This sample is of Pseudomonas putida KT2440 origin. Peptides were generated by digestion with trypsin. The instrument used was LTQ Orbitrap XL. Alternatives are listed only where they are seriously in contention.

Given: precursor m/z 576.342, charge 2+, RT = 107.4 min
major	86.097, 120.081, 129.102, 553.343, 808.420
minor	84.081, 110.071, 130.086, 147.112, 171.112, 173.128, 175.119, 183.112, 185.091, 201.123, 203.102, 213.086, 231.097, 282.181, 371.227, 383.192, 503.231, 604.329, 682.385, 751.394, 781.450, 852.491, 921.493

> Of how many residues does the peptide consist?
It has 11 residues.

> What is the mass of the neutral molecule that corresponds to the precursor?
Multiplying (m/z − 1.00728) by 2 gives a neutral mass of 1150.669 Da.

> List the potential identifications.
VTVAVEPPIAR
Match confidence: high, 99%

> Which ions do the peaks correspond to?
[(175.12, "y1"), (553.34, "y5"), (682.39, "y6"), (781.45, "y7"), (852.49, "y8"), (201.12, "b2"), (371.23, "b4"), (183.11, "b2-H2O"), (282.18, "b3-H2O"), (173.13, "a2"), (171.11, "internal-VA"), (86.10, "immonium L/I")]

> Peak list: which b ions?
b2 and b4.

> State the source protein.
D-alanyl-D-alanine carboxypeptidase (dacB, Q88L37), residues 183 to 193.

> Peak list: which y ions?
y1, y5, y6, y7 and y8.